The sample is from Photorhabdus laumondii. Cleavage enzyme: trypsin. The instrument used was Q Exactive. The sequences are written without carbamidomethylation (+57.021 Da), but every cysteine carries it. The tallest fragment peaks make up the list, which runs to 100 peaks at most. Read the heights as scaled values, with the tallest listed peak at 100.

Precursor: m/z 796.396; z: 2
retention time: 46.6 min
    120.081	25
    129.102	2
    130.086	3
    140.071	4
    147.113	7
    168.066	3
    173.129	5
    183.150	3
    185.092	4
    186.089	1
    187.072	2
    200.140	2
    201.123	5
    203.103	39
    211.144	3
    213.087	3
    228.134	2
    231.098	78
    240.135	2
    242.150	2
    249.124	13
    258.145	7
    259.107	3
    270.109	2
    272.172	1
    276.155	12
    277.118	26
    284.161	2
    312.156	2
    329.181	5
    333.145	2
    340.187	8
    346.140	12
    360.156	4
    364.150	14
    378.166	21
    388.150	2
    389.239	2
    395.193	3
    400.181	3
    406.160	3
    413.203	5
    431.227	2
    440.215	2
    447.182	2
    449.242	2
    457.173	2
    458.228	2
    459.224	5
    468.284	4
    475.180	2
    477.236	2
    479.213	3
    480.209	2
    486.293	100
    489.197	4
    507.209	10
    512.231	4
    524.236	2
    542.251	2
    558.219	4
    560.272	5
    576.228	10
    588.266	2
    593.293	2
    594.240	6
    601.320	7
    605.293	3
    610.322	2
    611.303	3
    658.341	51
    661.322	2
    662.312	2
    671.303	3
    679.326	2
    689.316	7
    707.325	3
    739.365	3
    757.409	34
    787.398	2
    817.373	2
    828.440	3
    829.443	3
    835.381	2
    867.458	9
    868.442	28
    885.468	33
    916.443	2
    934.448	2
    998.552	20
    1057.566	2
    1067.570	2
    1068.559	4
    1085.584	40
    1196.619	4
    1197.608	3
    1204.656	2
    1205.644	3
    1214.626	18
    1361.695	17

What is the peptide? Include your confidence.
TEFESIQVGDPLEK [confident, 99%]

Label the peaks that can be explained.
m/z 486.293: y4
m/z 231.098: b2
m/z 658.341: y6
m/z 1085.584: y10
m/z 203.103: a2
m/z 757.409: y7
m/z 885.468: y8
m/z 868.442: y8-NH3
m/z 277.118: internal EF
m/z 120.081: immonium F
m/z 378.166: b3
m/z 998.552: y9
m/z 1214.626: y11
m/z 1361.695: y12
m/z 364.150: internal FES
m/z 249.124: internal EF-CO
m/z 346.140: internal FES-H2O
m/z 276.155: y2
m/z 507.209: b4
m/z 576.228: b5-H2O
m/z 867.458: y8-H2O
m/z 340.187: internal PLE
m/z 689.316: b6-H2O
m/z 601.320: y5
m/z 147.113: y1
m/z 258.145: y2-H2O
m/z 594.240: b5
m/z 173.129: internal SI-CO
m/z 329.181: internal SIQ
m/z 201.123: internal SI
m/z 360.156: b3-H2O
m/z 1068.559: y10-NH3
m/z 489.197: b4-H2O
m/z 1196.619: y11-H2O
m/z 468.284: y4-H2O
m/z 707.325: b6
m/z 259.107: internal EF-H2O
m/z 1197.608: y11-NH3
m/z 130.086: y1-NH3
m/z 479.213: a4
m/z 213.087: b2-H2O
m/z 400.181: internal QVGD
m/z 211.144: internal PL
m/z 183.150: internal PL-CO
m/z 406.160: internal EFE
m/z 679.326: a6
m/z 129.102: y1-H2O
m/z 817.373: b7-H2O
m/z 242.150: internal IQ
m/z 389.239: y3
m/z 1067.570: y10-H2O
m/z 200.140: internal QV-CO
m/z 458.228: internal ESIQ
m/z 388.150: internal EFE-H2O
m/z 934.448: b8
m/z 228.134: internal QV
m/z 835.381: b7
m/z 477.236: internal FESI
m/z 270.109: internal GDP
m/z 916.443: b8-H2O
m/z 787.398: precursor-H2O^2

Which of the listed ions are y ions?
y1, y2, y3, y4, y5, y6, y7, y8, y9, y10, y11 and y12.

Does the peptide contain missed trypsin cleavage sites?
No missed sites.